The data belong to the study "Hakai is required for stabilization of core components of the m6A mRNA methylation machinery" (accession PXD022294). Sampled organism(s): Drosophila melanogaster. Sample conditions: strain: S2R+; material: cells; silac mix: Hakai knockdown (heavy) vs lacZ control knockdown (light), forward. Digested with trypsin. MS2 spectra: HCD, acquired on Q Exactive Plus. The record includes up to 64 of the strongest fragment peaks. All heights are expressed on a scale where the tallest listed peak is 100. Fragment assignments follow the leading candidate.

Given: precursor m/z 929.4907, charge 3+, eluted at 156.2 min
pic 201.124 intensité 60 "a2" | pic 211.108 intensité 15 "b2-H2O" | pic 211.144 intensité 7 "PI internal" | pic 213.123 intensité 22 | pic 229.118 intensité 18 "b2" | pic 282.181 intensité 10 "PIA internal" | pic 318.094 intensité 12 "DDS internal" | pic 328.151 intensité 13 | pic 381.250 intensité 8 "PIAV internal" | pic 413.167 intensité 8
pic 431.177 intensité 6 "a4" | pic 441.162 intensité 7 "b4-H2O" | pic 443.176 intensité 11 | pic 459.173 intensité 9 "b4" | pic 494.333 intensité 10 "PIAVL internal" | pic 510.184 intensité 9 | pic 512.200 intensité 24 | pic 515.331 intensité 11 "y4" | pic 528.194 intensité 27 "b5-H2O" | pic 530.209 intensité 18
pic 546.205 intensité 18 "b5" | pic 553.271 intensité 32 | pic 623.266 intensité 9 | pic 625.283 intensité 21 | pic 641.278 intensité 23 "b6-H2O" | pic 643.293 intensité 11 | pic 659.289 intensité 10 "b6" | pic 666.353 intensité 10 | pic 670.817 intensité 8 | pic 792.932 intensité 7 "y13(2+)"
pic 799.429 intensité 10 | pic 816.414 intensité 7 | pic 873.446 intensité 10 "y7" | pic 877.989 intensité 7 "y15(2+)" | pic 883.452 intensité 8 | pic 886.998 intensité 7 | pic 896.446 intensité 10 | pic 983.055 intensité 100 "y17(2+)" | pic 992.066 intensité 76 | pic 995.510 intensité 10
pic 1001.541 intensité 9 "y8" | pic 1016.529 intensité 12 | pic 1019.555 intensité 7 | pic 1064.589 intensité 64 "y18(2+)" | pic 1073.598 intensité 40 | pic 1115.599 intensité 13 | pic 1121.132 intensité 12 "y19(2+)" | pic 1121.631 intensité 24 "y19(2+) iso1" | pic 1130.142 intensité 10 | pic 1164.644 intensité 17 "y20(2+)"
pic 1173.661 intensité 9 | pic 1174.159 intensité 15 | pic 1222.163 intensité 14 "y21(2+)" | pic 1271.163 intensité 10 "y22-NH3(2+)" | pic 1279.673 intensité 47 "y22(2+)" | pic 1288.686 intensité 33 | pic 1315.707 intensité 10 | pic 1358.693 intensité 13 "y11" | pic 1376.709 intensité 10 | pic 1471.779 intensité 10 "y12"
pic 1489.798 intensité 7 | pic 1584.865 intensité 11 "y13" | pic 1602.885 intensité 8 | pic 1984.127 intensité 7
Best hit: [Acetyl]-SVDDSLYPIAVLIDELKNEDVQLR (moderate)
Measured neutral mass: 2785.450 Da